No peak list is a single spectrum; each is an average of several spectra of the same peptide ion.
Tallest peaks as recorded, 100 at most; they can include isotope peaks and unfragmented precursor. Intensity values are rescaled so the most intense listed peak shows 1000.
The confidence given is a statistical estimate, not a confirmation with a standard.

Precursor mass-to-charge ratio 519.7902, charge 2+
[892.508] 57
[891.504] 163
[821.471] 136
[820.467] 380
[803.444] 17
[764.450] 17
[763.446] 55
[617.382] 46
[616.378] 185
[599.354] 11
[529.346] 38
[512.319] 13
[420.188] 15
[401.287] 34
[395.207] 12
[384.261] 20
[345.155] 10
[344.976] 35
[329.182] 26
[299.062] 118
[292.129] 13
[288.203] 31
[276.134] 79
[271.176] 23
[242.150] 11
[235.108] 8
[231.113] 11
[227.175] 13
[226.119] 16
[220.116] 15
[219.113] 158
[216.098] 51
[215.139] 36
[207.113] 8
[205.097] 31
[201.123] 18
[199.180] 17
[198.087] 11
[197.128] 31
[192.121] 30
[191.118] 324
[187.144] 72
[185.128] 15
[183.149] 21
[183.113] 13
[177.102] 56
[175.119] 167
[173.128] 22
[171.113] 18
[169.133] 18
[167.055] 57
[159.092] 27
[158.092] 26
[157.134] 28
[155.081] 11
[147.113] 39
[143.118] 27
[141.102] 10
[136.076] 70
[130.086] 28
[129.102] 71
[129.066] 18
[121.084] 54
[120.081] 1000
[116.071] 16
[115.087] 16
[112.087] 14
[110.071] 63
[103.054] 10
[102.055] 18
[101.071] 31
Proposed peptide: FAGFSQLLR
Confidence in the match: very high, 99%
Other possibilities: none
Modifications: none | Chemical formula: C49H75N13O12 | Calculated mass: 1037.5658 Da | Bond coverage: 8 of 8 | Order not fixed by the main ion series: none
Ions assigned: 175.119 y1, 288.203 y2, 401.287 y3, 529.346 y4, 616.378 y5, 763.446 y6, 820.467 y7, 891.504 y8, 219.113 b2, 276.134 b3, 158.092 y1-NH3, 271.176 y2-NH3, 384.261 y3-NH3, 512.319 y4-NH3, 599.354 y5-NH3, 803.444 y7-NH3, 191.118 a2, 129.066 int AG, 177.102 int GF-CO, 198.087 int SQ-H2O, 199.180 int LL-CO, 205.097 int GF, 207.113 int FS-CO, 216.098 int SQ, 227.175 int LL, 235.108 int FS, 242.150 int QL, 292.129 int GFS, 329.182 int SQL, 420.188 int GFSQ, 101.071 Imm-Q, 112.087 Imm-R-NH3, 120.081 Imm-F, 121.084 Imm-F isotope, 192.121 a2 isotope, 220.116 b2 isotope, 617.382 y5 isotope, 764.450 y6 isotope, 821.471 y7 isotope, 892.508 y8 isotope

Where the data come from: Species sampled: Escherichia coli. Fragmented using HCD.